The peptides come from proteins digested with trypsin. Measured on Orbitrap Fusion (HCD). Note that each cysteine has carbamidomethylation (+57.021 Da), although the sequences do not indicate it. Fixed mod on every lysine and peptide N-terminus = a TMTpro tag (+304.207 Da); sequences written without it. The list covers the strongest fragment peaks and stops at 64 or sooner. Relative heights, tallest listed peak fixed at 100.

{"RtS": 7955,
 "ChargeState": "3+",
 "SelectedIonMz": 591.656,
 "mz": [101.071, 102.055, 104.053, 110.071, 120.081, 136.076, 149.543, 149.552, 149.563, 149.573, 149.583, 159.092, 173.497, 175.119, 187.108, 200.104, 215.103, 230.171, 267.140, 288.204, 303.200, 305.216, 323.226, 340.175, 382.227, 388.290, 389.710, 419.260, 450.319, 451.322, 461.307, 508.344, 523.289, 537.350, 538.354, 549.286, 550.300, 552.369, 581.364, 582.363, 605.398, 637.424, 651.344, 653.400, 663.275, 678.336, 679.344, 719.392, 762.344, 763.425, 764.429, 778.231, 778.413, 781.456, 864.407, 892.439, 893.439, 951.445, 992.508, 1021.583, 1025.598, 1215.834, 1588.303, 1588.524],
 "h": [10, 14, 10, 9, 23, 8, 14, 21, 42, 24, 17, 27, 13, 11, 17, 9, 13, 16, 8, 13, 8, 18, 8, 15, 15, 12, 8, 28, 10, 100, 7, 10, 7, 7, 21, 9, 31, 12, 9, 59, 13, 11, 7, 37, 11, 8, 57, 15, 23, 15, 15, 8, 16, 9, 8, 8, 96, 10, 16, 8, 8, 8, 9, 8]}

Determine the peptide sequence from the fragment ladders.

The neutral mass is 1771.946 Da for the 3+ precursor at m/z 591.656.

In the y series, reading runs from the C-terminus and begins at water plus a proton (19.018):
y1 451.322: +432.304 = K(+304.21)
y2 582.363: +131.041 = M
y3 653.400: +71.037 = A
y4 781.456: +128.056 = Q
Gap from the last y ion to MH+: 991.50 = residues left unassigned

b-ion ladder, read starting at the N-terminus, from a single proton (1.007):
b1 419.260: +418.253 = N with the terminal +304.21
b2 550.300: +131.040 = M
b3 679.344: +129.044 = E
b4 778.413: +99.069 = V
b5 893.439: +115.026 = D
b6 992.508: +99.069 = V

The peptide NMEVDVQAMK is the match, with a theoretical mass of 1771.946 Da.

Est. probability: 0.99
Identified fragments: 451.322 (y1+); 582.363 (y2+); 653.400 (y3+); 781.456 (y4+); 419.260 (b1+); 550.300 (b2+); 679.344 (b3+); 778.413 (b4+); 893.439 (b5+); 992.508 (b6+); 764.429 (y4-NH3+); 651.344 (a3+); 187.108 (internal VD-CO); 200.104 (internal QA); 215.103 (internal VD); 101.071 (imm(Q)); 102.055 (imm(E)); 104.053 (imm(M)); 305.216 (whole tag)